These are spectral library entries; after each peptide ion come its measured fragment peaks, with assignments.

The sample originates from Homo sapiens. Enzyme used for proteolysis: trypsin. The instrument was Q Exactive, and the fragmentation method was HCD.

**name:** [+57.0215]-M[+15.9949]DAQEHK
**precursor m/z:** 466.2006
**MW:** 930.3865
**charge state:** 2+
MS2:
129.103[0.628] [y1-H2O],
130.087[0.233] [y1-NH3],
141.066[0.093],
144.063[0.479],
147.113[0.288] [y1],
148.060[0.100],
156.077[0.174],
158.093[0.115],
159.076[0.085],
161.074[0.085],
175.119[0.302],
178.039[0.088],
183.077[0.108],
221.104[0.074],
240.135[0.080],
249.100[0.146],
256.093[0.144] [b2-CH4SO],
266.161[0.299] [y2-H2O],
267.112[0.401],
274.085[0.096],
274.187[0.071],
275.070[0.077],
284.172[0.488] [y2],
285.120[0.082],
287.984[0.073],
306.616[0.070],
306.659[0.139] [y5++],
307.010[1.000],
309.006[0.221],
320.091[0.139] [b2],
321.620[0.070],
322.122[0.075],
330.625[0.117],
331.128[0.135],
338.182[0.192],
344.957[0.079],
346.029[0.412],
358.712[0.103],
383.164[0.089],
395.207[0.182] [y3-H2O],
396.166[0.082],
411.691[0.311],
413.214[0.178] [y3],
420.181[0.076],
422.181[0.333],
425.199[0.076],
425.693[0.082],
434.202[0.348] [prec-CH4SO++],
443.690[0.145],
449.106[0.158],
449.214[0.079],
484.214[0.094],
506.233[0.092],
523.263[0.154] [y4-H2O],
524.249[0.175] [y4-NH3],
541.273[0.195] [y4],
594.301[0.124] [y5-H2O],
612.310[0.640] [y5],
624.309[0.073],
709.329[0.077] [y6-H2O],
710.322[0.070],
727.336[0.396] [y6],
737.322[0.135],
765.320[0.133]
Probability: 0.90

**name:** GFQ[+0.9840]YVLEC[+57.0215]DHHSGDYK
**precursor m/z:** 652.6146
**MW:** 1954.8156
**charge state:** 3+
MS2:
129.103[0.154] [y1-H2O],
130.087[0.081] [y1-NH3],
136.076[0.268] [imm. Y],
147.113[0.146] [y1],
175.119[0.038],
177.103[1.000] [a2],
185.165[0.087] [internal VL-CO],
193.097[0.026],
205.098[0.434] [b2],
213.160[0.058] [internal VL],
215.139[0.058] [internal LE-CO],
235.144[0.177] [internal YV-CO],
243.134[0.055] [internal LE],
247.108[0.082],
249.124[0.028] [internal FQ[+0.9840]-CO],
263.139[0.113] [internal YV],
265.119[0.170] [internal Q[+0.9840]Y-CO],
275.102[0.030],
277.118[0.037] [internal FQ[+0.9840]],
292.166[0.052] [y2-H2O],
293.114[0.148] [internal Q[+0.9840]Y],
310.177[0.531] [y2],
334.140[0.181] [b3],
374.171[0.064],
392.182[0.050] [internal Q[+0.9840]YV],
397.147[0.061] [internal HSGD],
482.226[0.053] [y4],
497.209[0.030] [b4],
526.197[0.030],
534.207[0.059],
559.720[0.066] [y9++],
569.257[0.133] [y5],
606.230[0.027],
615.236[0.084] [y10-H2O++],
624.242[0.100] [y10++],
627.253[0.029],
644.273[0.027],
655.248[0.037],
671.777[0.074] [y11-H2O++],
680.783[0.238] [y11++],
688.307[0.034] [y6-H2O],
706.315[0.157] [y6],
721.310[0.027] [y12-H2O++],
721.810[0.034] [y12-NH3++],
730.319[0.122] [y12++],
792.312[0.032],
809.261[0.055],
811.849[0.082] [y13++],
843.374[0.128] [y7],
867.372[0.042] [y14-H2O++],
867.863[0.031] [y14-NH3++],
876.366[0.029] [y14++],
920.295[0.047],
938.305[0.075],
958.400[0.055] [y8],
1051.392[0.125],
1101.376[0.030],
1118.431[0.109] [y9],
1150.461[0.057],
1229.462[0.047] [y10-H2O],
1247.476[0.107] [y10],
1313.523[0.047],
1342.557[0.026] [y11-H2O],
1360.562[0.098] [y11]
Probability: 0.99